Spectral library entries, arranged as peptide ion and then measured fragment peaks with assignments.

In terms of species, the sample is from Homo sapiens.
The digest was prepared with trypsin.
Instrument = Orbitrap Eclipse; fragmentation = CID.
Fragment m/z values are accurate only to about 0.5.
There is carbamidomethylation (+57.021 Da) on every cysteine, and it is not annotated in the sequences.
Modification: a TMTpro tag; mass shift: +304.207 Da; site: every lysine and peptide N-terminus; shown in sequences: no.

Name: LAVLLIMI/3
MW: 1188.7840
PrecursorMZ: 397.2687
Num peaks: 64
285.66 7
294.74 100 b3++
295.89 2
305.23 6
305.99 1
309.11 2
323.15 2
344.36 2
348.33 2
351.35 5
356.34 7
361.19 2
369.40 4
370.20 28
370.85 8
375.22 1
376.16 5 y3
378.58 3
379.32 26
380.17 2
381.99 3
383.49 2
386.72 2
387.44 2
388.33 18
389.36 2
391.20 3
418.32 7 b1
427.00 1
433.57 3
434.27 2
442.27 1
450.35 5
451.28 76
452.31 13
458.38 2
480.99 2
488.39 1
489.30 35 y4 or b2
490.33 8
502.06 2
506.45 3
508.46 3
509.41 3
515.10 22
515.99 17
517.03 27
518.03 37
518.84 7
529.08 2
530.04 2
530.95 2
532.06 2
533.02 2
574.41 4
588.34 19 b3
589.35 4 b3 isotope
591.55 1
601.58 6
602.42 85 y5
603.39 18 y5 isotope
604.34 2
701.42 1
739.41 1
How sure: strong, 90%

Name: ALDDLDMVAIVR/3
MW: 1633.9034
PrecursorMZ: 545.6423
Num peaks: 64
175.16 3 y1
229.21 1
274.27 13 y2
275.17 1
344.71 6 y6++
360.20 2
376.27 2 b1
387.35 26 y3
388.28 5 y3 isotope
389.34 1
402.33 4 y7++
413.21 3
415.18 3
416.89 23 b5++
417.98 2
447.30 3
451.46 2
455.23 2
458.33 61 y4
459.33 19 y4 isotope
460.41 3
474.35 25 b6++
475.31 2
489.35 4 b2
502.14 1
510.42 3
518.33 5
524.94 2
528.19 5
529.25 2
530.69 4
531.48 4
536.87 4
557.38 27 y5
558.42 7 y5 isotope
559.42 1
566.47 4
575.34 2
580.43 9 b8-H2O++
589.45 100 b8++
590.38 12
604.35 2 b3
615.90 2 b9-H2O++
624.98 69 b9++
625.84 7
681.58 38 b10++
682.46 5
688.45 10 y6
689.42 4 y6 isotope
690.41 1
719.44 19 b4
720.43 7 b4 isotope
731.11 25 b11++
732.00 4
803.47 19 y7
804.45 9 y7 isotope
805.38 2
832.52 4 b5
946.83 2
947.48 30 b6
948.50 12 b6 isotope
949.46 3
1078.56 5 b7
1079.55 3 b7 isotope
How sure: very strong, 99%